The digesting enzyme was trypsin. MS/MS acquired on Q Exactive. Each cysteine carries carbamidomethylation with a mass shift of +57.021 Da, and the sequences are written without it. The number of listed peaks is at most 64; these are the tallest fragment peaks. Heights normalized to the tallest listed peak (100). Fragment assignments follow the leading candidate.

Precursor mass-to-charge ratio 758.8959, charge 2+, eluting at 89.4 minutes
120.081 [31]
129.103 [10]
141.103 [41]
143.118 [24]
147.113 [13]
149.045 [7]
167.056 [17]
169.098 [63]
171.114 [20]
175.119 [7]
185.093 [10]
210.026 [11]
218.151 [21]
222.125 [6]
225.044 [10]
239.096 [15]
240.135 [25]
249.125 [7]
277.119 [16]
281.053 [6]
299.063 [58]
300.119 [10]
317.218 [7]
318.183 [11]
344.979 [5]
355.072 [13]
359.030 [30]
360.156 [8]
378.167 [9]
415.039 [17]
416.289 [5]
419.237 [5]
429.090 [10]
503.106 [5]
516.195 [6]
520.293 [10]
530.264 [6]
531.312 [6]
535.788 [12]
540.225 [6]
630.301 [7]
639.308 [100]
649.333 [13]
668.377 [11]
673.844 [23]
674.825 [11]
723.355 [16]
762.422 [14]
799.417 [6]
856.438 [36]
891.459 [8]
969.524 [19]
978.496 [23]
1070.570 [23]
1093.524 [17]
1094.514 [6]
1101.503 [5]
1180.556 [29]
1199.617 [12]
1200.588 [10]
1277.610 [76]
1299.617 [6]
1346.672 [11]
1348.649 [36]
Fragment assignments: 147.113: y1, 218.151: y2, 317.218: y3, 416.289: y4, 531.312: y5, 668.377: y6, 799.417: y7, 856.438: y8, 969.524: y9, 1070.570: y10, 535.788: y10++, 1199.617: y11, 1346.672: y12, 673.844: y12++, 171.114: b2, 318.183: b3, 1101.503: b10, 1200.588: b11, 129.103: y1-H2O, 530.264: b5-H2O, 143.118: a2, 360.156: int. FET-H2O, 378.167: int. FET, 120.081: immonium F
Candidate peptides:
* AVFETLGMHDVVAK (0.99)
Mass error: +1.1 ppm; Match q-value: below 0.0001; Residues the ladder does not order: A1-V2
Looks chimeric with: APAPSDSEIETMLR/2 at m/z 758.87, with 169.098: b2, 175.119: y1, 240.135: b3, 520.293: y4, 649.333: y5, 762.422: y6, 891.459: y7, 978.496: y8, 1093.524: y9, 1180.556: y10, 1277.610: y11, 1348.649: y12